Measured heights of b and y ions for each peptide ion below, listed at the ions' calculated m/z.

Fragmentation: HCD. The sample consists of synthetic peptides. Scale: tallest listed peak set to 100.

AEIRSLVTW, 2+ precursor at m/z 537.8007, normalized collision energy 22
<201.087, 7> = b2;
<205.097, 80> = y1;
<306.145, 100> = y2;
<385.232, 2> = b7++;
<405.213, 4> = y3;
<435.756, 9> = b8++;
<470.272, 3> = b4;
<670.388, 8> = b6;
<761.430, 2> = y6;
<769.457, 52> = b7;
<870.504, 39> = b8;
<874.515, 4> = y7

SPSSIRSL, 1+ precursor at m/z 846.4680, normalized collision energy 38
<185.092, 85> = b2;
<272.124, 83> = b3;
<359.156, 100> = b4;
<375.235, 36> = y3;
<628.341, 89> = b6;
<715.373, 60> = b7;
<759.436, 26> = y7

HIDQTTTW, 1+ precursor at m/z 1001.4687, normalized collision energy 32
<251.150, 100> = b2;
<306.145, 12> = y2;
<366.177, 52> = b3;
<494.236, 46> = b4;
<595.283, 28> = b5;
<696.331, 16> = b6;
<797.379, 22> = b7

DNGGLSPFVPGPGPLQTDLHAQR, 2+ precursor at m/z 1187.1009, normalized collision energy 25
<175.119, 2> = y1;
<374.215, 4> = y3;
<511.274, 4> = y4;
<544.236, 7> = b6;
<624.358, 7> = y5;
<739.385, 2> = y6;
<743.892, 28> = y14++;
<788.357, 5> = b8;
<793.426, 5> = y15++;
<840.432, 4> = y7;
<887.426, 26> = b9;
<915.487, 21> = y17++;
<959.003, 9> = y18++;
<968.491, 2> = y8;
<1072.566, 4> = y21++;
<1129.587, 5> = y22++;
<1332.702, 5> = y12;
<1389.723, 4> = y13;
<1486.776, 100> = y14;
<1585.844, 4> = y15;
<1829.966, 5> = y17